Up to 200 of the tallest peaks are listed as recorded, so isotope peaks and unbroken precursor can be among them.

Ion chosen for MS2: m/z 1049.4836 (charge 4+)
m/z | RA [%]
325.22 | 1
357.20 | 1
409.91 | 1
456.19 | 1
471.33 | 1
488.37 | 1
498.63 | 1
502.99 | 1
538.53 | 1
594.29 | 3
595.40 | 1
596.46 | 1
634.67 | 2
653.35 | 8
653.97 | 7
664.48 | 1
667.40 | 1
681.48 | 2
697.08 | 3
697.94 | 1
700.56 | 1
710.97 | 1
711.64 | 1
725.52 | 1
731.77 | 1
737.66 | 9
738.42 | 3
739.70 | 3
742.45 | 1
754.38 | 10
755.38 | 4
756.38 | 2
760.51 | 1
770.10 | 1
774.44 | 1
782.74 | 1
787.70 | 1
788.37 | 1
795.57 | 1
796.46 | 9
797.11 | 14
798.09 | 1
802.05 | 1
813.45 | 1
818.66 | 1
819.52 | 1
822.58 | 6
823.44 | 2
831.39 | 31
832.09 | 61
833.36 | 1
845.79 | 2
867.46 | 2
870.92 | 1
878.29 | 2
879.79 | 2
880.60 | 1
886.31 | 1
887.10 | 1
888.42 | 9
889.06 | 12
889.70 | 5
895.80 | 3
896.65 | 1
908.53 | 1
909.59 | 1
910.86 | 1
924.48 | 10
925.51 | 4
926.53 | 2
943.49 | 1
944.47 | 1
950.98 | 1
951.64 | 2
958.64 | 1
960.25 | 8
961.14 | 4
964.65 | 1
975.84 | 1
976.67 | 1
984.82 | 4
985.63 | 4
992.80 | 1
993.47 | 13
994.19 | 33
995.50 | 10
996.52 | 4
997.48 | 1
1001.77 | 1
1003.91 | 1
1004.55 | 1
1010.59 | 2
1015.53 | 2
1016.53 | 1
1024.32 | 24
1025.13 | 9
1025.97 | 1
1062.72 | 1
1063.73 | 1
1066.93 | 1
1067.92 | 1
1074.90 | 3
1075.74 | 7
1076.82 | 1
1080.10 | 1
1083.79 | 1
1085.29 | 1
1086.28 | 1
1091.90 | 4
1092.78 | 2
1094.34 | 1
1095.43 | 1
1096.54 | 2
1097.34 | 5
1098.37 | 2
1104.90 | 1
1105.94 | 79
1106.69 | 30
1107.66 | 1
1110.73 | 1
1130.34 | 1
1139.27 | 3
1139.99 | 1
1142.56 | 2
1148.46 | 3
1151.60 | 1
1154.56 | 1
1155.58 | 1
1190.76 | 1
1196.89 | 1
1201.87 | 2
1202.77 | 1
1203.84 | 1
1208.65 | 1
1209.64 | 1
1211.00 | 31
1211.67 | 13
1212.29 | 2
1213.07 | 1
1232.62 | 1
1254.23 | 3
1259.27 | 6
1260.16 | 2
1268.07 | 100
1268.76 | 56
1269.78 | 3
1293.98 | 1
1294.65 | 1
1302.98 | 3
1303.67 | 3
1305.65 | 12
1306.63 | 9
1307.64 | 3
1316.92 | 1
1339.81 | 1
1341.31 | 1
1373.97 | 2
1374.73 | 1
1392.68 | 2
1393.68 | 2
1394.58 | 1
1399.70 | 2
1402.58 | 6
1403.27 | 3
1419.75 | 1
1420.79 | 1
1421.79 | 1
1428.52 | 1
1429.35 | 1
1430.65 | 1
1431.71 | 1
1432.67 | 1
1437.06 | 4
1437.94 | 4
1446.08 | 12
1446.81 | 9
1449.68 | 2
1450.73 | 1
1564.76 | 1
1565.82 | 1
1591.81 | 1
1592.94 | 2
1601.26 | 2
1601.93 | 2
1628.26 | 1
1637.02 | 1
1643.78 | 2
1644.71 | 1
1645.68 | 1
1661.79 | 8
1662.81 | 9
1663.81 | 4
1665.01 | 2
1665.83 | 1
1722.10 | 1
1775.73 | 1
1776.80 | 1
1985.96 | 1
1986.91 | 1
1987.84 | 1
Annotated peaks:
594.29 y5
595.40 y5 iso1
697.08 y14²⁺
739.70 b12²⁺
754.38 y6
755.38 y6 iso1
796.46 b13²⁺
831.39 y17²⁺
888.42 y18²⁺
924.48 y8
925.51 y8 iso1
960.25 b16²⁺
993.47 y20²⁺
995.50 y9
996.52 y9 iso1
1024.32 b17²⁺
1075.74 b8
1076.82 b8 iso1
1105.94 b18²⁺
1139.27 y22²⁺
1201.87 b20-H2O²⁺
1211.00 b20²⁺
1254.23 y24²⁺
1268.07 b21²⁺
1303.67 y37³⁺
1305.65 y13
1306.63 y13 iso1
1446.08 b25²⁺ or y28²⁺
1661.79 y17
1662.81 y17 iso1
Likeliest peptide: (+229.16)-GLAPLHWADDDGNPTEQYPLNPN(+0.98)GSPGGVAGIC(+57.02)SC(+57.02)DGR, 65%; or something unlisted, 35%
Neutral mass: 4193.905 Da

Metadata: Source organism: Homo sapiens. Peptides were produced with trypsin as the protease. Instrument and fragmentation method: Orbitrap Fusion Lumos, CID. MS2 resolution: low (0.5 m/z tolerance).